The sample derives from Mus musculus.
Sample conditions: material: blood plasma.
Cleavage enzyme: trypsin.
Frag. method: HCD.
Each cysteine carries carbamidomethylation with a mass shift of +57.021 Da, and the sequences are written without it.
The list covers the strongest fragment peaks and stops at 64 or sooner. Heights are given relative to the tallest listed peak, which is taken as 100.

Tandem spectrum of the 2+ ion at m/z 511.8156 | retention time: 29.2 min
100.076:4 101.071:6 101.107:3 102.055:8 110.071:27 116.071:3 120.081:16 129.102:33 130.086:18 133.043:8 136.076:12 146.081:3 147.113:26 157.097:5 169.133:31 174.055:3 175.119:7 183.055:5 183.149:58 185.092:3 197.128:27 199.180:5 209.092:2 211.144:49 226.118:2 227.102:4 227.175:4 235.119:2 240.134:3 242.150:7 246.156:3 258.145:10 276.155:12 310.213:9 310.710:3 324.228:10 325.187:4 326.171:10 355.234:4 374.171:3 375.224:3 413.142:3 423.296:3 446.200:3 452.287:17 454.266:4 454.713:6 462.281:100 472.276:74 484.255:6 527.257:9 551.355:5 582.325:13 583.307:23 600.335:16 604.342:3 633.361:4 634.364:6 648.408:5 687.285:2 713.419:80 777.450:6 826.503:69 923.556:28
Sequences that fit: {"VPLIQPVEK": 0.99}
Mods: none
Calculated mass: 1021.6172 Da
Precursor error: -0.5 ppm
Cleavages seen: 8 of 8
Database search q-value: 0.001
Protein: Fetuin-B (Fetub, Q9QXC1)
Neutral mass: 1021.617 Da
Peptide ends: one end was not made by the enzyme
Marked peaks:
* 101.071 = imm. Q
* 101.107 = imm. K
* 102.055 = imm. E
* 129.102 = y1-H2O
* 130.086 = y1-NH3
* 147.113 = y1
* 169.133 = a2
* 183.149 = PL-CO internal
* 197.128 = b2
* 199.180 = LI-CO internal
* 211.144 = PL internal
* 226.118 = QP internal
* 227.175 = LI internal
* 242.150 = IQ internal
* 258.145 = y2-H2O
* 276.155 = y2
* 310.213 = b3
* 324.228 = PLI internal
* 325.187 = QPV internal
* 326.171 = PVE internal
* 355.234 = LIQ internal
* 375.224 = y3
* 423.296 = b4
* 452.287 = PLIQ internal
* 454.266 = y4-H2O
* 462.281 = y8^2
* 472.276 = y4
* 551.355 = b5
* 582.325 = y5-H2O
* 583.307 = y5-NH3
* 600.335 = y5
* 648.408 = b6
* 713.419 = y6
* 826.503 = y7
* 923.556 = y8